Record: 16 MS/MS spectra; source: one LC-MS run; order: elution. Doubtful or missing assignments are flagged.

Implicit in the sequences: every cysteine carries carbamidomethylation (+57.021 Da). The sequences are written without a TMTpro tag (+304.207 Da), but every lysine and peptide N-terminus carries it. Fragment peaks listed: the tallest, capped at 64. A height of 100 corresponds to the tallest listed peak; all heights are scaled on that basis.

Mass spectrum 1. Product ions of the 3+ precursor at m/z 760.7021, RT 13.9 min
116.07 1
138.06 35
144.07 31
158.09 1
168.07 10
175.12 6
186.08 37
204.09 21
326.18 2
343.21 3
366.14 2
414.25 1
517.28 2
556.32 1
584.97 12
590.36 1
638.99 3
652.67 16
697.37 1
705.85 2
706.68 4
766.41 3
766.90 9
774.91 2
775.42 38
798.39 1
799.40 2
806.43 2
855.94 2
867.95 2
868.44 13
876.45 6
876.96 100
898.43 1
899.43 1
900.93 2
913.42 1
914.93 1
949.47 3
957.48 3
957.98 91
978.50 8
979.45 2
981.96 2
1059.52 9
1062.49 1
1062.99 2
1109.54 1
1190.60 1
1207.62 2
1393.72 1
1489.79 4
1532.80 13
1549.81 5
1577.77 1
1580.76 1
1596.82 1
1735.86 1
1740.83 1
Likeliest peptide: RESESTAAAPAR + O-linked sugar of composition HexNAc2Hex2 (+730.264 Da) (site open)
How sure: 0.90
Fragment ions: 175.12 is y1, 343.21 is y3, 414.25 is y4, 556.32 is y6, 590.36 is b2, 806.43 is b4, 1207.62 is b9, 158.09 is y1-NH3, 326.18 is y3-NH3, 1190.60 is b9-NH3, 138.06 is oxonium HexNAc fragment, 144.07 is oxonium HexNAc fragment, 168.07 is oxonium HexNAc-2H2O, 186.08 is oxonium HexNAc-H2O, 204.09 is oxonium HexNAc, 366.14 is oxonium HexHexNAc, 517.28 is Y0 3+, 584.97 is Y1 3+, 775.42 is Y0 2+, 876.96 is Y1 2+, 1549.81 is Y0

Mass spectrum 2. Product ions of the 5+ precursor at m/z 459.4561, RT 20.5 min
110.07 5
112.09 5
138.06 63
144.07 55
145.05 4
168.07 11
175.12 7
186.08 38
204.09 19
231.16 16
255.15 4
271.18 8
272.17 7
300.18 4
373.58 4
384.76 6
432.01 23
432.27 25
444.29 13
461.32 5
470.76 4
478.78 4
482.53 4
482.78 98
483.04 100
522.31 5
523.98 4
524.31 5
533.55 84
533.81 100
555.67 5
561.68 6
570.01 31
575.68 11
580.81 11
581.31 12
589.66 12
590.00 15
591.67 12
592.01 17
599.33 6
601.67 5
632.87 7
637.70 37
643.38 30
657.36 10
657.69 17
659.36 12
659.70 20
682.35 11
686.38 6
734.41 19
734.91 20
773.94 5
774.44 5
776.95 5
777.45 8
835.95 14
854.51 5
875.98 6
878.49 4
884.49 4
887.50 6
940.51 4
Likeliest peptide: RPPLPPRPT(+568.21)HPR
How sure: 0.90
PTMs: O-linked sugar of composition HexNAc2Hex1 on T9 | Error: +1.9 ppm | Backbone bonds with an ion: 6 of 11 | From protein: Target of Nesh-SH3 (ABI3BP, Q7Z7G0) | Residues the ladder does not order: P2-L4, P8-H10
Fragment ions: 175.12 is y1, 272.17 is y2, 255.15 is y6 3+, 632.87 is y11 2+, 461.32 is b1, 231.16 is b1 2+, 384.76 is b4 2+, 373.58 is b7 3+, 940.51 is y8-NH3, 470.76 is y8-NH3 2+, 271.18 is b2-NH3 2+, 138.06 is oxonium HexNAc fragment, 144.07 is oxonium HexNAc fragment, 168.07 is oxonium HexNAc-2H2O, 186.08 is oxonium HexNAc-H2O, 204.09 is oxonium HexNAc, 432.01 is Y0 4+, 482.78 is Y1 4+, 575.68 is Y0 3+, 643.38 is Y1 3+, 110.07 is H immonium, 112.09 is R-NH3 immonium, 432.27 is Y0 4+ 13C, 483.04 is Y1 4+ 13C

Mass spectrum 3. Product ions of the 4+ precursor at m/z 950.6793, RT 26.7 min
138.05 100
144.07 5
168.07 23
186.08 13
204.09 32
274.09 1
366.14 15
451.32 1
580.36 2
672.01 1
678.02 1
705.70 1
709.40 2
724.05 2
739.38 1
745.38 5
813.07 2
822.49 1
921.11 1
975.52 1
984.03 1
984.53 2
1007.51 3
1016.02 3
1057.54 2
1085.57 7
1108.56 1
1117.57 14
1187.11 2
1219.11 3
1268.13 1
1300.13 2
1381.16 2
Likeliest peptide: YQQNM(+15.99)SHLEEK, glycosylated (about 1769 Da of glycan, composition uncertain)
How sure: 0.90
Fragment ions: 451.32 is y1, 580.36 is y2, 709.40 is y3, 822.49 is y4, 138.05 is oxonium HexNAc fragment, 144.07 is oxonium HexNAc fragment, 168.07 is oxonium HexNAc-2H2O, 186.08 is oxonium HexNAc-H2O, 204.09 is oxonium HexNAc, 366.14 is oxonium HexHexNAc, 745.38 is Y1 3+, 813.07 is Y2 3+, 921.11 is Y4 3+, 1016.02 is Y0 2+, 1117.57 is Y1 2+, 1219.11 is Y2 2+, 1300.13 is Y3 2+, 1381.16 is Y4 2+

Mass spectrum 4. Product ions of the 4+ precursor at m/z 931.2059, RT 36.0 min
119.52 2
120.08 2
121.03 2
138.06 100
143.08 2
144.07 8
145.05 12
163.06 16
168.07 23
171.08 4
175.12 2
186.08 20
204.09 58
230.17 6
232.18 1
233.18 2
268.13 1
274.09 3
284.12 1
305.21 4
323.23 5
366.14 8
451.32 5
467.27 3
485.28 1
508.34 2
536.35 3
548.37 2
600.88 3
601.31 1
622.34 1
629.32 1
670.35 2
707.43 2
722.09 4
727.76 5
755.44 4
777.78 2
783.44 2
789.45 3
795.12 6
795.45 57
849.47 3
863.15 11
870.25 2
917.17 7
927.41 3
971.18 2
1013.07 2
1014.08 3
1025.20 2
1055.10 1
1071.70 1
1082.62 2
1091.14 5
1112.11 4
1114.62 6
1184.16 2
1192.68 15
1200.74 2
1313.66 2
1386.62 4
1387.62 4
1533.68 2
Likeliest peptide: N(+1540.53)TTFNVESTKK
How sure: 0.90
PTMs: an N-glycan of composition HexNAc2Hex7 on N1 | Error: +1.0 ppm | Backbone bonds with an ion: 4 of 10 | From protein: Integrin alpha-1 (ITGA1, P56199) | Residues the ladder does not order: N1-F4, N5-V6, S8-K10
Fragment ions: 451.32 is y1, 1071.70 is y4, 536.35 is y4 2+, 1200.74 is y5, 600.88 is y5 2+, 707.43 is y7 2+, 138.06 is oxonium HexNAc fragment, 144.07 is oxonium HexNAc fragment, 168.07 is oxonium HexNAc-2H2O, 186.08 is oxonium HexNAc-H2O, 204.09 is oxonium HexNAc, 366.14 is oxonium HexHexNAc, 727.76 is Y0 3+, 795.45 is Y1 3+, 863.15 is Y2 3+, 917.17 is Y3 3+, 971.18 is Y4 3+, 1025.20 is Y5 3+, 1091.14 is Y0 2+, 1192.68 is Y1 2+, 120.08 is F immonium, 305.21 is intact tag

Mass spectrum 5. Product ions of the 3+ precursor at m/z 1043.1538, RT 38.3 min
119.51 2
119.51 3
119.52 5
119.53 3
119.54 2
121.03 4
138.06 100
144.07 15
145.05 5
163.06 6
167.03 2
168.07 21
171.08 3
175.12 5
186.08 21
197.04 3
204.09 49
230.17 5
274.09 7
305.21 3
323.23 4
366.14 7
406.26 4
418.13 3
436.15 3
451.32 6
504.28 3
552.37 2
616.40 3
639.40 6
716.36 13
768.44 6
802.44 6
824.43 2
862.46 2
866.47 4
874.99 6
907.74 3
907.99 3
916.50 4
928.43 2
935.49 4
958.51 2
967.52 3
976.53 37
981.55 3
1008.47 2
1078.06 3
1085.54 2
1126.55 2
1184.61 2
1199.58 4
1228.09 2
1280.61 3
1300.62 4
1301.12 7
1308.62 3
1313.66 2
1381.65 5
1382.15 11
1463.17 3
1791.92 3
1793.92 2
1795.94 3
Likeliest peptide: NTTFNVESTK carrying about 1378 Da of N-glycan of unsettled composition
How sure: 0.90
Fragment ions: 451.32 is y1, 552.37 is y2, 639.40 is y3, 768.44 is y4, 138.06 is oxonium HexNAc fragment, 144.07 is oxonium HexNAc fragment, 168.07 is oxonium HexNAc-2H2O, 186.08 is oxonium HexNAc-H2O, 204.09 is oxonium HexNAc, 366.14 is oxonium HexHexNAc, 874.99 is Y0 2+, 976.53 is Y1 2+, 1078.06 is Y2 2+, 305.21 is intact tag

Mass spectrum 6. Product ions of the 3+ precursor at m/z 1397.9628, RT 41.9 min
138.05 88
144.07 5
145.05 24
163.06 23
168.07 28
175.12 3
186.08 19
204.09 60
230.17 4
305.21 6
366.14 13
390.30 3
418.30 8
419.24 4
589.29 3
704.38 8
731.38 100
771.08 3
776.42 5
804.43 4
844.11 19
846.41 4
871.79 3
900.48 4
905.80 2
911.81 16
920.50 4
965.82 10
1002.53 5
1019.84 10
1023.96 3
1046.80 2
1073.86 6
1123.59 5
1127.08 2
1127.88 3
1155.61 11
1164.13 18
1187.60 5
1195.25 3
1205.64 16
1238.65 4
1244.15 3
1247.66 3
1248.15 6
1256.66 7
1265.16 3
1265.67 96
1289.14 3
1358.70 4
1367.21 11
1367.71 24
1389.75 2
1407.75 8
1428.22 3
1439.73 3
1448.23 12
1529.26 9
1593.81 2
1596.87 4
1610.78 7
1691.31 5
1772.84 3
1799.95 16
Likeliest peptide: IN(+1864.63)TTADEKDPTNPFR
How sure: 0.90
PTMs: an N-glycan of composition HexNAc2Hex9 on N2 | Error: -2.1 ppm | Backbone bonds with an ion: 7 of 14 | From protein: Disintegrin and metalloproteinase domain-containing protein 10 (ADAM10, O14672) | Residues the ladder does not order: N2-T4, A5-D6, E7-K8, P10-N12, P13-F14
Fragment ions: 175.12 is y1, 419.24 is y3, 731.38 is y6, 846.41 is y7, 1407.75 is y9, 704.38 is y9 2+, 1593.81 is y11, 418.30 is b1, 920.50 is b6, 1596.87 is b9, 1389.75 is y9-H2O, 390.30 is a1, 138.05 is oxonium HexNAc fragment, 144.07 is oxonium HexNAc fragment, 168.07 is oxonium HexNAc-2H2O, 186.08 is oxonium HexNAc-H2O, 204.09 is oxonium HexNAc, 366.14 is oxonium HexHexNAc, 776.42 is Y0 3+, 844.11 is Y1 3+, 911.81 is Y2 3+, 965.82 is Y3 3+, 1019.84 is Y4 3+, 1073.86 is Y5 3+, 1164.13 is Y0 2+, 1265.67 is Y1 2+, 1367.21 is Y2 2+, 1448.23 is Y3 2+, 1529.26 is Y4 2+, 305.21 is intact tag, 1367.71 is Y2 2+ 13C

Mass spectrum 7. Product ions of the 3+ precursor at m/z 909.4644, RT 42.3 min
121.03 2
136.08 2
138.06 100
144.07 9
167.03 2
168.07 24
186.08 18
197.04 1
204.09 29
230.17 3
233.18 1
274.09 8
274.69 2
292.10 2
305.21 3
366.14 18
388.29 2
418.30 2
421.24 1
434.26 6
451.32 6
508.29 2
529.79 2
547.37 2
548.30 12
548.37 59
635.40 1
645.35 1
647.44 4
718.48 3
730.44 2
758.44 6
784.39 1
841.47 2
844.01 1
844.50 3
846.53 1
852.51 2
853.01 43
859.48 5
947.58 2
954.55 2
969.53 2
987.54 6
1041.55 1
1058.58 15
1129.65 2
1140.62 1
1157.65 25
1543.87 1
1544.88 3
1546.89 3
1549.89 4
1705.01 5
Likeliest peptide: ENPLT(+1021.36)QAVPK
How sure: 0.90
PTMs: O-linked sugar of composition HexNAc2Hex2NeuAc1 on T5 | Error: +1.8 ppm | Backbone bonds with an ion: 9 of 9 | From protein: Complement component C7 (C7, P10643) | Residues the ladder does not order: none
Fragment ions: 451.32 is y1, 548.37 is y2, 274.69 is y2 2+, 647.44 is y3, 718.48 is y4, 846.53 is y5, 947.58 is y6, 434.26 is b1, 548.30 is b2, 645.35 is b3, 758.44 is b4, 859.48 is b5, 987.54 is b6, 1058.58 is b7, 1157.65 is b8, 841.47 is b5-H2O, 969.53 is b6-H2O, 1041.55 is b7-NH3, 1140.62 is b8-NH3, 730.44 is a4, 1129.65 is a8, 138.06 is oxonium HexNAc fragment, 144.07 is oxonium HexNAc fragment, 168.07 is oxonium HexNAc-2H2O, 186.08 is oxonium HexNAc-H2O, 204.09 is oxonium HexNAc, 274.09 is oxonium NeuAc-H2O, 292.10 is oxonium NeuAc, 366.14 is oxonium HexHexNAc, 853.01 is Y0 2+, 954.55 is Y1 2+, 1705.01 is Y0, 305.21 is intact tag

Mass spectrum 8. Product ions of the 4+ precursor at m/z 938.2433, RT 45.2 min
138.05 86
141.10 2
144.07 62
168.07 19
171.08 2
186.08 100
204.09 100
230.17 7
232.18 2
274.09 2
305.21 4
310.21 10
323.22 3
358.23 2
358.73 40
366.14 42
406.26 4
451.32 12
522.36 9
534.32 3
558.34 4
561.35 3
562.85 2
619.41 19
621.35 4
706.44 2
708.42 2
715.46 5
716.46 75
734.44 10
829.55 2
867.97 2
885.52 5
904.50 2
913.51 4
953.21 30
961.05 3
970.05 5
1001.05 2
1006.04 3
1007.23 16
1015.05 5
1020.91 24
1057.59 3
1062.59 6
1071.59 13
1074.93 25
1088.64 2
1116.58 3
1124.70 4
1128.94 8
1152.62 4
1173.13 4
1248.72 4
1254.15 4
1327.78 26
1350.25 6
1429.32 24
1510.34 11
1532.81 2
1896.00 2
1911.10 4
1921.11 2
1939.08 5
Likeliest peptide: TQSLPTRPPTFPPTIPPAK plus O-linked sugar of composition HexNAc3Hex3 (+1095.397 Da), site not determined
How sure: 0.90
Fragment ions: 451.32 is y1, 522.36 is y2, 619.41 is y3, 310.21 is y3 2+, 716.46 is y4, 358.73 is y4 2+, 829.55 is y5, 1124.70 is y8, 562.85 is y8 2+, 1921.11 is y15, 406.26 is b1, 534.32 is b2, 621.35 is b3, 734.44 is b4, 1088.64 is b7, 913.51 is b14 2+, 1939.08 is b15, 970.05 is b15 2+, 904.50 is b14-H2O 2+, 706.44 is a4, 1911.10 is a15, 138.05 is oxonium HexNAc fragment, 144.07 is oxonium HexNAc fragment, 168.07 is oxonium HexNAc-2H2O, 186.08 is oxonium HexNAc-H2O, 204.09 is oxonium HexNAc, 366.14 is oxonium HexHexNAc, 885.52 is Y0 3+, 953.21 is Y1 3+, 1327.78 is Y0 2+, 1429.32 is Y1 2+, 305.21 is intact tag

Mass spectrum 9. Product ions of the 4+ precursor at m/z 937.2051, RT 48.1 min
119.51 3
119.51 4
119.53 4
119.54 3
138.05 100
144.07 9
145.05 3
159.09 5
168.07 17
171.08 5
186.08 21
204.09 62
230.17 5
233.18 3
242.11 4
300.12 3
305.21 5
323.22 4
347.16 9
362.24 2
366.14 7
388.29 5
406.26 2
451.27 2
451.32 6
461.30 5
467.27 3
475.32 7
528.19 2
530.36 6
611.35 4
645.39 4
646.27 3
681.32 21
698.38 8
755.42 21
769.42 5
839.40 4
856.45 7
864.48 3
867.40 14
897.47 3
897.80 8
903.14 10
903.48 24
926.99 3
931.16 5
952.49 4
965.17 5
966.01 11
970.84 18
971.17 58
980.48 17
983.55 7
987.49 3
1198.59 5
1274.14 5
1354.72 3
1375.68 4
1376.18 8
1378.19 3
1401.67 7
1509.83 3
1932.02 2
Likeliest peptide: TCDWLPKPN(+1038.38)MSASCK
How sure: 0.90
PTMs: an N-glycan of composition HexNAc2Hex3Fuc1 on N9 | Error: +1.3 ppm | Backbone bonds with an ion: 11 of 14 | From protein: Prosaposin (PSAP, P07602) | Residues the ladder does not order: C2-D3, P6-K7, P8-N9
Fragment ions: 451.32 is y1, 611.35 is y2, 698.38 is y3, 769.42 is y4, 856.45 is y5, 987.49 is y6, 1198.59 is y8, 864.48 is y10 2+, 406.26 is b1, 681.32 is b3, 867.40 is b4, 980.48 is b5, 1509.83 is b7, 755.42 is b7 2+, 839.40 is a4, 952.49 is a5, 138.05 is oxonium HexNAc fragment, 144.07 is oxonium HexNAc fragment, 168.07 is oxonium HexNAc-2H2O, 186.08 is oxonium HexNAc-H2O, 204.09 is oxonium HexNAc, 366.14 is oxonium HexHexNAc, 528.19 is oxonium Hex2HexNAc, 903.14 is Y0 3+, 970.84 is Y1 3+, 530.36 is internal-PK, 159.09 is W immonium, 305.21 is intact tag, 903.48 is Y0 3+ 13C, 971.17 is Y1 3+ 13C

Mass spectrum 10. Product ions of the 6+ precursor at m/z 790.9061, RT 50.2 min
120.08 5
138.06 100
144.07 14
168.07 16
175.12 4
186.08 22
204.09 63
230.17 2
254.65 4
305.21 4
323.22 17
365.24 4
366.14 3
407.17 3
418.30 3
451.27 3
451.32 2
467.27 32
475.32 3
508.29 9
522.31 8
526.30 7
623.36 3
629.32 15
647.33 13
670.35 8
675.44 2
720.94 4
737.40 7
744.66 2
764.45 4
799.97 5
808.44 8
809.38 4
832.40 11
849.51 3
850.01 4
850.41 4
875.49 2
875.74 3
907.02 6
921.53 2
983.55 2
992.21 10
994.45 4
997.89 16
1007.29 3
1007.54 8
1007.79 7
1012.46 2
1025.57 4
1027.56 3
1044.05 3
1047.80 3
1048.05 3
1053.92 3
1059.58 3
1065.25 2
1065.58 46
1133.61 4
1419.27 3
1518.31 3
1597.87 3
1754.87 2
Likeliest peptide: not identified

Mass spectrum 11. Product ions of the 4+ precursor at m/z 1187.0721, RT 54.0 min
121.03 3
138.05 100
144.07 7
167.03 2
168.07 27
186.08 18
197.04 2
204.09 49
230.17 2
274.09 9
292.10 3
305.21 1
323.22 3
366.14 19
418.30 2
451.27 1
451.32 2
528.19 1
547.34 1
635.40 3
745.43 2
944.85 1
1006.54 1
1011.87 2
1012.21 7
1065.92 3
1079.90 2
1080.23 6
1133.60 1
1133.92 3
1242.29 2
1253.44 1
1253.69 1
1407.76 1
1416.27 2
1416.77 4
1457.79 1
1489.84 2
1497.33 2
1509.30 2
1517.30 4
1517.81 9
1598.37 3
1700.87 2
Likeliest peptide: no confident match

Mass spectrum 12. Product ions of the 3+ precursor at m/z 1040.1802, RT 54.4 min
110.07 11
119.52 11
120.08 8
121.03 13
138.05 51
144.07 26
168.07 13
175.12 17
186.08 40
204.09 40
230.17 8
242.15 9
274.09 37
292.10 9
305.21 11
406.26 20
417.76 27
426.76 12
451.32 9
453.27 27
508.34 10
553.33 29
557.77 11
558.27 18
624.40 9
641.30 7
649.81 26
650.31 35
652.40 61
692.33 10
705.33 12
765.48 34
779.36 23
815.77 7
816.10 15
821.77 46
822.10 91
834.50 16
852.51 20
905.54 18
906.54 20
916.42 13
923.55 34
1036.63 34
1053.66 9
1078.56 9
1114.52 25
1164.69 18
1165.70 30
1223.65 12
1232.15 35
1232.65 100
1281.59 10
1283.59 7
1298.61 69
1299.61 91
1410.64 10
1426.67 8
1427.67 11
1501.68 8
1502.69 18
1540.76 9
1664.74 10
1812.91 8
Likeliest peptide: no peptide assigned

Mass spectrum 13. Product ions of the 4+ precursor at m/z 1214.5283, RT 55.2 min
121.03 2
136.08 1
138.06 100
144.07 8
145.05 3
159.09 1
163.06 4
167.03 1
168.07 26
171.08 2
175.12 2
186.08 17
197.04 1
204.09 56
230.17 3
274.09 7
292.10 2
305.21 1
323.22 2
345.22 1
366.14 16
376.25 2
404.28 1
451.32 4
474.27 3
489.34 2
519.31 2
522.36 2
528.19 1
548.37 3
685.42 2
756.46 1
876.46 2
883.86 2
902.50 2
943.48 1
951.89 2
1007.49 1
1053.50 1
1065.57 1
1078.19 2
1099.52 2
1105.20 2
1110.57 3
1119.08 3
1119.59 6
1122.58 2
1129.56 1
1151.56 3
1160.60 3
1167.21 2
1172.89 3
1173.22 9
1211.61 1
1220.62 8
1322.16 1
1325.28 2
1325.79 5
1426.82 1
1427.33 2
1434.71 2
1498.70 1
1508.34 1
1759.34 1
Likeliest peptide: AINQGNYGWQAGNHSAFWGM(+15.99)TLDEGIR plus an N-glycan near 1541 Da; its composition is open, taking the precursor as the M+1 isotope peak
How sure: 0.90
Fragment ions: 175.12 is y1, 345.22 is y3, 474.27 is y4, 1007.49 is y9, 1498.70 is y13, 376.25 is b1, 489.34 is b2, 902.50 is b6, 1065.57 is b7, 1122.58 is b8, 943.48 is y9-CH4SO, 1129.56 is y10-CH4SO, 1434.71 is y13-CH4SO, 138.06 is oxonium HexNAc fragment, 144.07 is oxonium HexNAc fragment, 168.07 is oxonium HexNAc-2H2O, 186.08 is oxonium HexNAc-H2O, 204.09 is oxonium HexNAc, 366.14 is oxonium HexHexNAc, 528.19 is oxonium Hex2HexNAc, 1105.20 is Y0 3+, 1172.89 is Y1 3+, 136.08 is Y immonium, 159.09 is W immonium, 305.21 is intact tag, 1173.22 is Y1 3+ 13C

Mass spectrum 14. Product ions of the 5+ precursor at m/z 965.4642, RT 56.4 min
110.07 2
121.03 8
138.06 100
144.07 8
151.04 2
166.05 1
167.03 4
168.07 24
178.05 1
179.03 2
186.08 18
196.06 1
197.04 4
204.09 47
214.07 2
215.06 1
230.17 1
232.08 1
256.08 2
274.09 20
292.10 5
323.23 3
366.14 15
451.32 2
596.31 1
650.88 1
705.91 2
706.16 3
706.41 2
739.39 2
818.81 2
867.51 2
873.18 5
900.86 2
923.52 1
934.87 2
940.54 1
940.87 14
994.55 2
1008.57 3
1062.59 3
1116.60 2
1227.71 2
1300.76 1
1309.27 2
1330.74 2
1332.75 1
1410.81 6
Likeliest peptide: TFADLAAHN(+2204.77)QTFLKK isolated at M+1
How sure: 0.90
PTMs: an N-glycan of composition HexNAc4Hex5NeuAc2 on N9 | Backbone bonds with an ion: 4 of 14 | From protein: Collagen alpha-6(VI) chain (COL6A6, A6NMZ7) | Residues the ladder does not order: T1-D4, L5-A6, H8-K14
Fragment ions: 451.32 is y1, 739.39 is b4, 923.52 is b6, 994.55 is b7, 138.06 is oxonium HexNAc fragment, 144.07 is oxonium HexNAc fragment, 168.07 is oxonium HexNAc-2H2O, 186.08 is oxonium HexNAc-H2O, 204.09 is oxonium HexNAc, 274.09 is oxonium NeuAc-H2O, 292.10 is oxonium NeuAc, 366.14 is oxonium HexHexNAc, 705.91 is Y1 4+, 873.18 is Y0 3+, 940.87 is Y1 3+, 1008.57 is Y2 3+, 1062.59 is Y3 3+, 1116.60 is Y4 3+, 1309.27 is Y0 2+, 1410.81 is Y1 2+, 110.07 is H immonium, 706.16 is Y1 4+ 13C, 706.41 is Y1 4+ 13C2

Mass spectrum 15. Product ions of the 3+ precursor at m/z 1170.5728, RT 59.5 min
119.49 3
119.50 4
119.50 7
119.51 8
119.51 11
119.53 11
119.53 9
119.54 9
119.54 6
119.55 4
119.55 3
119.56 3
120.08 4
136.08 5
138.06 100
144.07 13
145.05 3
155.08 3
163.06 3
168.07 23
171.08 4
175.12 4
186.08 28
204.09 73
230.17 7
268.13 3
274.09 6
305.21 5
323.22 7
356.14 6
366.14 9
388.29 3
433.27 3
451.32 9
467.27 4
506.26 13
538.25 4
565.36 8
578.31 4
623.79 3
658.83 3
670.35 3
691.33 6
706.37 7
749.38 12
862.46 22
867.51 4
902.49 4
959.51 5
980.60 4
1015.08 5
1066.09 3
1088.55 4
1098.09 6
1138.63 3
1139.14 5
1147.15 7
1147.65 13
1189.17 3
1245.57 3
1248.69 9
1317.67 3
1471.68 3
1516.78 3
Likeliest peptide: GANSDLPEEVTVLVN(+1216.42)K
How sure: 0.90
PTMs: an N-glycan of composition HexNAc2Hex5 on N15 | Error: -2.4 ppm | Backbone bonds with an ion: 8 of 15 | From protein: Hemicentin-1 (HMCN1, Q96RW7) | Residues the ladder does not order: G1-A2, N3-D5, E9-V12, L13-V14
Fragment ions: 451.32 is y1, 565.36 is y2, 433.27 is b2, 749.38 is b5, 862.46 is b6, 959.51 is b7, 1088.55 is b8, 1516.78 is b12, 138.06 is oxonium HexNAc fragment, 144.07 is oxonium HexNAc fragment, 168.07 is oxonium HexNAc-2H2O, 186.08 is oxonium HexNAc-H2O, 204.09 is oxonium HexNAc, 366.14 is oxonium HexHexNAc, 1147.15 is Y0 2+, 1248.69 is Y1 2+, 356.14 is internal-PEE, 305.21 is intact tag, 1147.65 is Y0 2+ 13C

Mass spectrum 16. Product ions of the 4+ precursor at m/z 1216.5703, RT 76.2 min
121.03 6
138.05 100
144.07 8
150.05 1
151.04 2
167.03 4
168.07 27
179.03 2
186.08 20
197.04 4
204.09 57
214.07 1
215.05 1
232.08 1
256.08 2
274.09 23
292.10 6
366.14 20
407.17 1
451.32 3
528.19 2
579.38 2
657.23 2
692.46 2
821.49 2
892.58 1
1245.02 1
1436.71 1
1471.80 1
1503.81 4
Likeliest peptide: no reliable match

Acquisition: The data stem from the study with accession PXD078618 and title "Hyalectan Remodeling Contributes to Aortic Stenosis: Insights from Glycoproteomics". Taxon: Homo sapiens. Proteolytic enzyme: trypsin. Peptides were fragmented with HCD and the spectra were recorded on Orbitrap Ascend.